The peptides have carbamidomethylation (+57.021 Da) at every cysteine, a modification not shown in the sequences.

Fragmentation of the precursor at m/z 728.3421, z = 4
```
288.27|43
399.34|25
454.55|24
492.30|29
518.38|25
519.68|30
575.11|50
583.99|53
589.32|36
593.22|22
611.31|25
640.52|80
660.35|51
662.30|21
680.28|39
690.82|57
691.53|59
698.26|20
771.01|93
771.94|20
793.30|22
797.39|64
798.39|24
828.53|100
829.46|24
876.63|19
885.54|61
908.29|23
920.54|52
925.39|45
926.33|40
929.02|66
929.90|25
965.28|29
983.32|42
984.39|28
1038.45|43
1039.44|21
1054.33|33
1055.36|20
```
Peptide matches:
  ECAHLSLN[Deamidated]GASNDCTLQLQHAATELR - 0.95
Modified residues: deamidation on N8
Elemental formula: C118H192N38O44S2
Bond coverage: 18 of 25
Protein: Integrator complex subunit 14 (IntS14, Q9VPY0)
Organism: Drosophila melanogaster
Precursor neutral mass: 2909.339 Da
Order taken from the database: E1-L5, L7-N8, T23-E24, L25-R26
Marked peaks: 288.27 = y2; 492.30 = b9^2; 518.38 = y4; 519.68 = y9^2; 583.99 = y10^2; 589.32 = y5; 593.22 = b5-H2O; 611.31 = b5; 640.52 = y11^2; 660.35 = y6; 662.30 = y18^3; 690.82 = y12^2; 698.26 = b6; 771.01 = y13^2; 793.30 = b7-H2O; 797.39 = y7; 798.39 = y7 isotope; 828.53 = y14^2; 885.54 = y15^2; 908.29 = b8-H2O or y8-NH3; 925.39 = y8; 929.02 = y16^2; 965.28 = b9-H2O; 983.32 = b9; 984.39 = b9 isotope; 1038.45 = y9; 1039.44 = y9 isotope; 1054.33 = b10; 1055.36 = b10 isotope

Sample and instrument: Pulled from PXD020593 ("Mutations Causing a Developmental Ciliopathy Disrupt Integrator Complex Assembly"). Organisms in this study: Drosophila melanogaster and Homo sapiens. Sample conditions: strain: S2. The protease used was trypsin. Measurements were performed with Orbitrap Fusion as the instrument. Expect fragment mass errors of up to 0.5 m/z.